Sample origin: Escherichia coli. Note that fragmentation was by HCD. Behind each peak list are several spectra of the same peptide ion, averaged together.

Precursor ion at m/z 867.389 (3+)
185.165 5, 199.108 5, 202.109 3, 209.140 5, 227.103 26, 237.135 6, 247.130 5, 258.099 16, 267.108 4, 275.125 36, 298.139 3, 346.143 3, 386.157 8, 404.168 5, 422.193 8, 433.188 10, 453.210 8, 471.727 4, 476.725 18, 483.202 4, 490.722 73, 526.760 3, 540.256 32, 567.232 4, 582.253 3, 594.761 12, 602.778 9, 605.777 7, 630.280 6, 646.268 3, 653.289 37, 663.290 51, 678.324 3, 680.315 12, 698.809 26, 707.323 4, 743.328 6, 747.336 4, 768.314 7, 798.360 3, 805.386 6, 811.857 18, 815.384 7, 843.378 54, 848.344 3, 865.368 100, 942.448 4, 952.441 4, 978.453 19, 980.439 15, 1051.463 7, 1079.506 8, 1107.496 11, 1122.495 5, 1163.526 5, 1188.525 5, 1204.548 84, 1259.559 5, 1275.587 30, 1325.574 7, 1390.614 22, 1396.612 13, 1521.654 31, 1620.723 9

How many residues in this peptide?
21 residues.

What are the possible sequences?
- HHEYLYHVMDAPEIPDAEYDR (confident, 99%)

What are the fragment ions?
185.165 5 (?), 199.108 5 (internal PE-28), 202.109 3 (?), 209.140 5 (internal HV-28), 227.103 26 (internal PE), 237.135 6 (internal HV), 247.130 5 (a2), 258.099 16 (?), 267.108 4 (internal HE), 275.125 36 (b2), 298.139 3 (internal APE), 346.143 3 (internal VMD), 386.157 8 (b3-18), 404.168 5 (b3), 422.193 8 (b6^2+), 433.188 10 (y7^2+), 453.210 8 (y3), 471.727 4 (?), 476.725 18 (?), 483.202 4 (internal HVMD), 490.722 73 (b7^2+), 526.760 3 (?), 540.256 32 (b8^2+), 567.232 4 (b4), 582.253 3 (y4), 594.761 12 (?), 602.778 9 (y10^2+), 605.777 7 (b9^2+), 630.280 6 (?), 646.268 3 (?), 653.289 37 (y5), 663.290 51 (b10^2+), 678.324 3 (?), 680.315 12 (b5), 698.809 26 (b11^2+), 707.323 4 (?), 743.328 6 (?), 747.336 4 (b12^2+), 768.314 7 (y6), 798.360 3 (?), 805.386 6 (?), 811.857 18 (b13^2+), 815.384 7 (a6), 843.378 54 (b6), 848.344 3 (y7-17), 865.368 100 (y7), 942.448 4 (?), 952.441 4 (a7), 978.453 19 (y8), 980.439 15 (b7), 1051.463 7 (?), 1079.506 8 (b8), 1107.496 11 (y9), 1122.495 5 (?), 1163.526 5 (y19^2+), 1188.525 5 (?), 1204.548 84 (y10), 1259.559 5 (?), 1275.587 30 (y11), 1325.574 7 (b10), 1390.614 22 (y12), 1396.612 13 (b11), 1521.654 31 (y13), 1620.723 9 (y14)

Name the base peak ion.
At m/z 865.368: y7, corresponding to the last 7 residues (PDAEYDR), charge 1+.

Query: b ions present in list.
b2, b3, b4, b5, b6, b7, b8, b9, b10, b11, b12 and b13.